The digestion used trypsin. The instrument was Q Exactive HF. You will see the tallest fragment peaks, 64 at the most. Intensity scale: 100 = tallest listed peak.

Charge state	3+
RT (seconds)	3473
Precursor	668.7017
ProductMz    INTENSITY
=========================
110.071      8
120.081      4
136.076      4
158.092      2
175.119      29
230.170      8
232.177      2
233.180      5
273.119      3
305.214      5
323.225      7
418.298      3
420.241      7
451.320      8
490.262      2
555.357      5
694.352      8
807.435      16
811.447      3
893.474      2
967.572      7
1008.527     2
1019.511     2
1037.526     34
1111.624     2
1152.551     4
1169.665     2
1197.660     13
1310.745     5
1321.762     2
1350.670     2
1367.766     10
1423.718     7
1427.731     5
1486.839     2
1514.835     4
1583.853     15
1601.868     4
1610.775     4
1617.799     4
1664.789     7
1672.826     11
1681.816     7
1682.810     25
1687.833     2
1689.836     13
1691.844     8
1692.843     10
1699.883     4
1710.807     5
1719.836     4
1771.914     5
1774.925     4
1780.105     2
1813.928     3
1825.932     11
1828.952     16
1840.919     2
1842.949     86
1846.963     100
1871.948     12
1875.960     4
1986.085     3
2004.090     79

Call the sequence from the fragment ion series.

The precursor at m/z 668.7017 with charge 3+ has a neutral mass of 2003.083 Da.

y series, reading in from the C-terminus, initial value water plus a proton (19.018):
y1 175.119: +156.101 = R
y(n) 490.262: +315.143 = unidentified residues
y(n) 694.352: +204.090 = perhaps F + G (order unknown)
y(n) 807.435: +113.083 = L/I
y(n) 1037.526: +230.091 = perhaps E + T, or M + V (order unknown)
y(n) 1152.551: +115.025 = D
Gap between the last y ion and the whole peptide (MH+): 851.54 = perhaps D + K(+304.21), after taking off the terminal +304.21 (order unknown)

The b series goes from the N-terminus, and its starting value is a proton (1.007):
b1 420.241: +419.234 = D with the terminal +304.21
b3 967.572: +547.331 = perhaps D + K(+304.21) (order unknown)
b5 1197.660: +230.088 = perhaps E + T (order unknown)
b6 1310.745: +113.085 = L/I
b7 1367.766: +57.021 = G
b8 1514.835: +147.069 = F
b9 1601.868: +87.033 = S
MH+ - H2O - last b ion: 384.21 = unidentified residues

Joining the ladders at b 420.241 and y 1152.551: 432.31 = K(+304.21)
Joining the ladders at b 1601.868 and y 175.119: 228.11 = perhaps D + L/I, or E + V, or M + P (order unknown)

That gives (+304.21)-DK(+304.21)D(230.088 Da)LGFS(228.11 Da)R; these steps do not settle the rest. L is written for L/I.

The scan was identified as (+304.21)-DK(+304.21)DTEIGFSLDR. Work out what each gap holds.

230.088 = TE (calculated 230.090)
228.11 = LD (calculated 228.111)
Calculated mass 2003.082 Da; observed 2003.083 Da.

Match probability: 0.99
Peak annotations:
  120.081 immonium F
  158.092 y1-NH3
  175.119 y1
  273.119 y2-NH3
  305.214 whole tag
  420.241 b1
  490.262 y4
  694.352 y6
  807.435 y7
  967.572 b3
  1019.511 y9-H2O
  1037.526 y9
  1152.551 y10
  1169.665 a5
  1197.660 b5
  1310.745 b6
  1367.766 b7
  1486.839 a8
  1514.835 b8
  1583.853 b9-H2O
  1601.868 b9
  2004.090 precursor